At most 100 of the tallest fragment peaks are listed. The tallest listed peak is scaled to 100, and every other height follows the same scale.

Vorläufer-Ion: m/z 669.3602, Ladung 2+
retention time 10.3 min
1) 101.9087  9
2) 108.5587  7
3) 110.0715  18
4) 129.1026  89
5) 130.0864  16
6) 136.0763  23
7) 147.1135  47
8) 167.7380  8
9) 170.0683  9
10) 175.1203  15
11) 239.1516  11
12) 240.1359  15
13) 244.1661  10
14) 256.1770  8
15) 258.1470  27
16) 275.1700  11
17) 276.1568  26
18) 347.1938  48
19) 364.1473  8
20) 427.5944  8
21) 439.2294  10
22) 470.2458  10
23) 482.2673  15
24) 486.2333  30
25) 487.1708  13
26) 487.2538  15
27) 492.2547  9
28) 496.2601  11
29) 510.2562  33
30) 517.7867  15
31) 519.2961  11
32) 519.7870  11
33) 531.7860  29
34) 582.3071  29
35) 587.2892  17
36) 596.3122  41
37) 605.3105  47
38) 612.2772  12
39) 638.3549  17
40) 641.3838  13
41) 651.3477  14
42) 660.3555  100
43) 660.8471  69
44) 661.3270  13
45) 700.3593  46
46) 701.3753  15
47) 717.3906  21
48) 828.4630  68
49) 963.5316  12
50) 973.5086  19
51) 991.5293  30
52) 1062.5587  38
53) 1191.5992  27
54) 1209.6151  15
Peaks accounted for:
- 147.1135: y1 +K
- 276.1568: y2 +E
- 347.1938: y3 +A
- 510.2562: y4 +Y
- 638.3549: y5 +K
- 256.1770: b2 +VR
- 486.2333: b4 +DD
- 587.2892: b5 +T
- 700.3593: b6 +L
- 828.4630: b7 +K
- 991.5293: b8 +Y
- 496.2601: b8++
- 1062.5587: b9 +A
- 531.7860: b9++
- 1191.5992: b10 +E
- 596.3122: b10++
- 129.1026: y1-H2O
- 130.0864: y1-NH3
- 258.1470: y2-H2O
- 492.2547: y4-H2O
- 239.1516: b2-NH3
- 973.5086: b8-H2O
- 487.2538: b8-H2O++
- 963.5316: a8
- 660.3555: precursor-H2O++
- 660.8471: precursor-NH3++
- 136.0763: Imm-Y
Candidates, best first:
- VRDDTLKYAEK	0.99
Matched intensity: 70%; Neutral mass: 1336.706 Da; Order taken from the database: V1-R2

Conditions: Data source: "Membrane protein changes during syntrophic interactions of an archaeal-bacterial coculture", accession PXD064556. Organisms in this study: Nitratidesulfovibrio vulgaris str. Hildenborough and Methanococcus maripaludis S2. Protease: trypsin. Instrument: Orbitrap Exploris 480 (fragmentation by HCD).